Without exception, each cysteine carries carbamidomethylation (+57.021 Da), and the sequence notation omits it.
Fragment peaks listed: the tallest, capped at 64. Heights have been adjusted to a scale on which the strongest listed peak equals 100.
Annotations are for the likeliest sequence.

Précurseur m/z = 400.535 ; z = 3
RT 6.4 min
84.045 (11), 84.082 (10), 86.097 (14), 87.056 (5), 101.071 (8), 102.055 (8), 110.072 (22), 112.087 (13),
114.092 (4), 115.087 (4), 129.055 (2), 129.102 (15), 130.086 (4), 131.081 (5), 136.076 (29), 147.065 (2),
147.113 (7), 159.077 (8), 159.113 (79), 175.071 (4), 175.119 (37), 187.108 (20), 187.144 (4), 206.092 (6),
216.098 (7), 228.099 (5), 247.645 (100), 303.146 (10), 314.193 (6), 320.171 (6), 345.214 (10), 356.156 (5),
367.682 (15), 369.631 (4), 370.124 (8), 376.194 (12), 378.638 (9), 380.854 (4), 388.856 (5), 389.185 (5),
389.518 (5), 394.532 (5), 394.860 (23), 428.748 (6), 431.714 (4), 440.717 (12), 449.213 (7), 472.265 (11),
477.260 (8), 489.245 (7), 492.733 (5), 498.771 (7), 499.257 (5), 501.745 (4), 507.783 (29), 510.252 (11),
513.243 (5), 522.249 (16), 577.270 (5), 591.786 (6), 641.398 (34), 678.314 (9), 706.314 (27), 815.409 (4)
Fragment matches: 247.645 = y3^2+, 175.119 = y1, 136.076 = imm. Y, 706.314 = b5, 394.860 = precursor-17^3+, 367.682 = y5-17^2+, 112.087 = imm. R-17, 440.717 = y6^2+, 376.194 = y5^2+, 84.045 = imm. E-18, 510.252 = y7-17^2+, 303.146 = b2-17, 102.055 = imm. E, 101.071 = imm. Q, 477.260 = y3-17, 449.213 = b3, 320.171 = b2, 314.193 = y2-17, 394.532 = precursor-18^3+, 513.243 = b7^2+, 577.270 = b4, 431.714 = y6-18^2+
Sequences that fit:
  YREQEYRR (fair, 65%)
  RYEQERYR (speculative, 10%)
  other (speculative, 25%)

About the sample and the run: The origin of the sample is Homo sapiens. Experimental condition: strain: U2OS; treatment: hydroxyurea; time: 2 h; extract: His10-SUMO-2 conjugate purification (denaturing). Method used for fragmentation: HCD.